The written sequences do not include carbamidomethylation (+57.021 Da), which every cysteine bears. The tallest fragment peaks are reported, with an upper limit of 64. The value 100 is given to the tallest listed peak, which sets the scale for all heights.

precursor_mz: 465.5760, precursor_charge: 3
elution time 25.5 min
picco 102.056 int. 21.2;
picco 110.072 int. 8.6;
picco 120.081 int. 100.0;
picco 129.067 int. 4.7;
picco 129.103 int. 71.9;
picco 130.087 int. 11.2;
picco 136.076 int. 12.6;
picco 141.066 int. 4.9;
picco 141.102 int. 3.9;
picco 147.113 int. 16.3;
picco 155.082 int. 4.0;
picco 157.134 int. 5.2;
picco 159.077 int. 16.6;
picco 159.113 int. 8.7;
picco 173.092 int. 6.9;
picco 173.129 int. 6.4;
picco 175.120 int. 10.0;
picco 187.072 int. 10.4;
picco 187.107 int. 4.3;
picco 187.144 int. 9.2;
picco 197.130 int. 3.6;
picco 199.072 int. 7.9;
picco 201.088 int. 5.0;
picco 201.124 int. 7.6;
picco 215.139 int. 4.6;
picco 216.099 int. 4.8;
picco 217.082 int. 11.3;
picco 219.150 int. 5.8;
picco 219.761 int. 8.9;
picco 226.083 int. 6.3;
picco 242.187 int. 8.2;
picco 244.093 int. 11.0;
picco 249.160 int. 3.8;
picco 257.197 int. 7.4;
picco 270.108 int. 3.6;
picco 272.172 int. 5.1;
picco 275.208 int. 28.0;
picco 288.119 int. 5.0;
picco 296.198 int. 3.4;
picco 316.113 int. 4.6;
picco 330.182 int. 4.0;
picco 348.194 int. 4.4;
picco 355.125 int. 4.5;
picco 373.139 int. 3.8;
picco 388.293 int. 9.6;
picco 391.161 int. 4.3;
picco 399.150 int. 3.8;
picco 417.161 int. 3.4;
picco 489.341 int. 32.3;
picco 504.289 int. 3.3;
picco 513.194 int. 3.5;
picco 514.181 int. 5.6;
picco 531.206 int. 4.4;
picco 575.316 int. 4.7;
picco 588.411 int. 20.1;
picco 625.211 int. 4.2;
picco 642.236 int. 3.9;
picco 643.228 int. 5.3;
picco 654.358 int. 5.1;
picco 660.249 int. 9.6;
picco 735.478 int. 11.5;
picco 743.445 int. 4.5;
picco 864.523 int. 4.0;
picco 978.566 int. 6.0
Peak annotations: immonium F at 120.081; y1-H2O at 129.103; y4 at 489.341; y2 at 275.208; immonium E at 102.056; y5 at 588.411; int. N(+0.98)A-CO at 159.077; y1 at 147.113; y6 at 735.478; b2 at 217.082; y1-NH3 at 130.087; int. EN at 244.093; int. N(+0.98)A at 187.072; b6 at 660.249; y3 at 388.293; int. TI-CO at 187.144; int. IK at 242.187; b2-H2O at 199.072; int. VT at 201.124; y2-H2O at 257.197; int. AE-CO at 173.092; int. VT-CO at 173.129; int. EN-H2O at 226.083; y8 at 978.566; b5-NH3 at 514.181; b6-NH3 at 643.228; b3 at 288.119; int. AE at 201.088; int. EN-CO at 216.099; int. TI at 215.139; int. N(+0.98)AE at 316.113; int. ENE-H2O at 355.125; int. FVT at 348.194; b5 at 531.206; int. NEF at 391.161; int. FVT-H2O at 330.182; y7 at 864.523; b6-H2O at 642.236; b4-H2O at 399.150; int. ENE at 373.139; b3-H2O at 270.108; int. TI-H2O at 197.130; b5-H2O at 513.194; b4 at 417.161
Call: TN(+0.98)AENEFVTIKK
Assignment confidence: 95%
PTMs: deamidation on N2; Precursor error: -2.0 ppm; Explained intensity: 82%; Cleavages seen: 10 of 11; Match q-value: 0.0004; Taxon: Homo sapiens; Observed mass: 1393.706 Da

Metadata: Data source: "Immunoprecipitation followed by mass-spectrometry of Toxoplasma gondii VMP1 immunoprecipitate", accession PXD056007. The sample comes from Toxoplasma gondii RH. Experimental condition: strain: RH TIR1; material: tachyzoites grown in human foreskin fibroblasts; genotype: VMP1 auxin-inducible degron, HA-tagged; treatment: no auxin (IAA); time: 48 h post-infection; extract: anti-HA immunoprecipitate. The protease here was trypsin. Instrument: Q Exactive HF (fragmentation by HCD).